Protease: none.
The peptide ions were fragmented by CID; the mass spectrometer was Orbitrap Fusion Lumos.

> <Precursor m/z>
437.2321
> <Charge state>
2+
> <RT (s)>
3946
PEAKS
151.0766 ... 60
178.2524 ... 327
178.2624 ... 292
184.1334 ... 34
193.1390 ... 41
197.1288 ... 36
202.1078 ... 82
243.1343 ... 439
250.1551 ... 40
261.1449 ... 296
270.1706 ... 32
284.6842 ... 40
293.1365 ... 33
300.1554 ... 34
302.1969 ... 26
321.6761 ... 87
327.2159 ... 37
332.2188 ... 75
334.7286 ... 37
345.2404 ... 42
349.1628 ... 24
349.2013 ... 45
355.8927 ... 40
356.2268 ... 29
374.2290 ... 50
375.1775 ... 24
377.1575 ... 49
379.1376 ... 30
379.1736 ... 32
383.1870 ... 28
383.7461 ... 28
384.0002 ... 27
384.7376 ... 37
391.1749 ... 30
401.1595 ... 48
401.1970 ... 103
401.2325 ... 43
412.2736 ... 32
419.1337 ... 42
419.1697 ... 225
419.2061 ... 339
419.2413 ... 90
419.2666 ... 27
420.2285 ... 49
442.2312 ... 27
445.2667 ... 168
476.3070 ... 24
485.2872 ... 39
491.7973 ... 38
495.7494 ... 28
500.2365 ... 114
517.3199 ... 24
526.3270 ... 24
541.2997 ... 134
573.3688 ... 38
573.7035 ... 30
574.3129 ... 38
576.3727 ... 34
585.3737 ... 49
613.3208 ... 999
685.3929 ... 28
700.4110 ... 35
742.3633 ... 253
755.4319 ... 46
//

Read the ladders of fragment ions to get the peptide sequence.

The precursor appears at m/z 437.2321 with charge 2+; its neutral mass is 872.450 Da.

The y ladder begins at 19.018 (water plus a proton) and is read from the C-terminus:
y2 261.1449: +242.1271 = maybe E + L/I, or K + N; order not shown
y3 374.2290: +113.0841 = L/I
y4 445.2667: +71.0377 = A
y5 574.3129: +129.0462 = E
From the last y ion up to MH+: 299.14 = maybe L/I + W; order not shown

Beginning at a proton (1.007), read the b ions from the N-terminus:
b? 300.1554: +299.1481 = maybe L/I + W; order not shown
b? 500.2365: +200.0811 = maybe A + E, or C + P; order not shown
b? 613.3208: +113.0843 = L/I
b? 742.3633: +129.0425 = E
Gap from the last b ion to MH+ - H2O: 113.08 = L/I

Result: (299.1481 Da)EALEL, incomplete where a mass is shown. L = Leu or Ile.

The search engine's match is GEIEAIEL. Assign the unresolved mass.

299.1481: GEI, 299.148 by calculation
Its calculated mass is 872.449 Da, and the precursor gives 872.450.

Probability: 0.90
Peak labels: y2-H2O 243.1343; y2 261.1449; b3 300.1554; y3 374.2290; y4 445.2667; b5 500.2365; y5 574.3129; b6 613.3208; b7 742.3633